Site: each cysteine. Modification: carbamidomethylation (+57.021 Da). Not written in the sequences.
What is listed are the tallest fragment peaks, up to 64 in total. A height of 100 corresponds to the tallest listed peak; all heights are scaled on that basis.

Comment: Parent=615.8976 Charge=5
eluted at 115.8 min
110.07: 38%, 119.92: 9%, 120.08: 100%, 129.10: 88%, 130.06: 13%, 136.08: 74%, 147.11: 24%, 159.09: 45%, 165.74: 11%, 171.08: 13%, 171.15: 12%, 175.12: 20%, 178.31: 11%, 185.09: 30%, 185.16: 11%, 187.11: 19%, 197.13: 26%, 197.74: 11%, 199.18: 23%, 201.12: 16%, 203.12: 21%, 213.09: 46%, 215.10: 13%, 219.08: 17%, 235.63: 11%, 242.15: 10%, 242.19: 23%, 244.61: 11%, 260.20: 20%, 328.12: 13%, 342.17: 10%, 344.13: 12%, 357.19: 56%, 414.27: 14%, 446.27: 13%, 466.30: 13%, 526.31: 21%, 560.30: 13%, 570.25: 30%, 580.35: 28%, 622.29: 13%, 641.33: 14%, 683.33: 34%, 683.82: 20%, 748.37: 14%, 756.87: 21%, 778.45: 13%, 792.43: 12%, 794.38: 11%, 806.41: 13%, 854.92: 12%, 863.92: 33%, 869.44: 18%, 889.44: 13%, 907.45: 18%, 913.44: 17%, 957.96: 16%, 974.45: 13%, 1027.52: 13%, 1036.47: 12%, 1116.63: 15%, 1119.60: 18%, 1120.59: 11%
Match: (pyro)-QILKNPDDPDMVDVFMDHLDIDHNKK
Confidence: confident, 99%
Modified residues: cyclisation to pyroglutamate on the N-terminus | Formula: C134H207N35O44S2 | Calculated monoisotopic mass: 3074.4478 Da | Mass error: +1.3 ppm | Cleavages seen: 15 of 25 | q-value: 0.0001 | Source protein: Filaggrin (FLG, P20930) | Location: 43-68 | Protein's organism: Homo sapiens | Residues the ladder does not order: Q1-K4, P6-D7, D10-M11, M16-D17, H18-L19, D20-I21, H23-K25
Fragment matches: 110.07 is Imm-H, 120.08 is Imm-F, 129.10 is y1-H2O, 147.11 is y1, 197.13 is a2, 328.12 is PDD internal, 344.13 is PDM internal, 466.30 is b4, 526.31 is y4, 560.30 is y9++, 580.35 is b5, 641.33 is y5, 683.33 is y11++, 756.87 is y12++, 792.43 is b7, 806.41 is y13++, 854.92 is y14-H2O++, 863.92 is y14++, 869.44 is y7, 889.44 is b8-H2O, 907.45 is b8, 913.44 is y15++, 1036.47 is y17++, 1119.60 is y9

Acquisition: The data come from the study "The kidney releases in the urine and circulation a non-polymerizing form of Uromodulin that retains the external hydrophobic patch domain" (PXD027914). The sample originates from Homo sapiens. Sample details: material: urine; method: Orbitrap Exploris 480, FAIMS 3 compensation voltages, 180 min gradient. Proteolysis was carried out with trypsin. These are HCD spectra.